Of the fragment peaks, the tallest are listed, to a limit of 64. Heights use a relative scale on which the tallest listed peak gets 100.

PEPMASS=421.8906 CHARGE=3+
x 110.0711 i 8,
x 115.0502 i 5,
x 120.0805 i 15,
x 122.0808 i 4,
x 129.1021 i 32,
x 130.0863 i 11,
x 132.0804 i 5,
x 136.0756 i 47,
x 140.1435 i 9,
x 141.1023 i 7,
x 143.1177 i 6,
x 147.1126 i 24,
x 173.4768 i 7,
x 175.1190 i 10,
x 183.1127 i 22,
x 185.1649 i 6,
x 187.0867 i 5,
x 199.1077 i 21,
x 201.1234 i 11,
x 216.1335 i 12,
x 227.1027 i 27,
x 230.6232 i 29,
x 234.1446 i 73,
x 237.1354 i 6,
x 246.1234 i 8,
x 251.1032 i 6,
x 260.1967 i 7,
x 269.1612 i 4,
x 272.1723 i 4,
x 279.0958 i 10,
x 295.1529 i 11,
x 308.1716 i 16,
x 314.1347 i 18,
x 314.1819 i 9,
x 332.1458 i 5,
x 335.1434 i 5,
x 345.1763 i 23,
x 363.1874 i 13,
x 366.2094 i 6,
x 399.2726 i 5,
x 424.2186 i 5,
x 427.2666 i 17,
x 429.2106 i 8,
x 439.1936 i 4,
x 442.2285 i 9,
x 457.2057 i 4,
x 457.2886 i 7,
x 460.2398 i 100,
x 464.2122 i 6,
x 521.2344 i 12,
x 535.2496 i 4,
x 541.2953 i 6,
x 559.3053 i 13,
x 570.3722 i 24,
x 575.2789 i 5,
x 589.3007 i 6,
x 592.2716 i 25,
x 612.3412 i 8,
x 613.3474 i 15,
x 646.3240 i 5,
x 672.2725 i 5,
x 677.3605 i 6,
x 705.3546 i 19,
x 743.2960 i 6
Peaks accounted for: 129.1021 y1-H2O; 130.0863 y1-NH3; 136.0756 imm(Y); 147.1126 y1; 199.1077 int(PE-CO); 216.1335 y2-H2O; 227.1027 int(PE); 230.6232 y4++; 234.1446 y2; 251.1032 a2; 279.0958 b2; 314.1347 int(PES); 314.1819 int(K(+114.04)A); 345.1763 y3-H2O; 363.1874 y3; 427.2666 int(K(+114.04)AI); 429.2106 int(DK(+114.04)A); 442.2285 y4-H2O; 460.2398 y4; 521.2344 b3; 541.2953 y5-H2O; 559.3053 y5; 592.2716 b4; 677.3605 a5; 705.3546 b5
Proposed peptide: YDK(+114.04)AIVPESK
Match confidence: secure
Elemental formula: C56H90N14O19 | Intensity explained: 65% | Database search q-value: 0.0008 | Source protein: Phospholipid phosphatase 3 (Plpp3, Q99JY8) | Protein positions: 6-15 | Observed mass: 1262.650 Da | Residues the ladder does not order: Y1-D2

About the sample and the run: The sample was obtained from Mus musculus. The study asks how FBXL6 overexpression in hepatocytes drives hepatocellular carcinoma by profiling ubiquitinated proteins. Liver tissues were compared: normal liver, tumour-adjacent tissue and HCC tumours from Fbxl6 LSL;Alb-Cre and Alb-Cre mice, with two replicates per tissue group. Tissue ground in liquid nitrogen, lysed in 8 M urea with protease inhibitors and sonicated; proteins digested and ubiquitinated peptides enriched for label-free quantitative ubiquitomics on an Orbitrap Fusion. The sample: material: liver tissue; health: tumour-adjacent tissue. For digestion, trypsin was used. Acquisition: HCD on Orbitrap Fusion.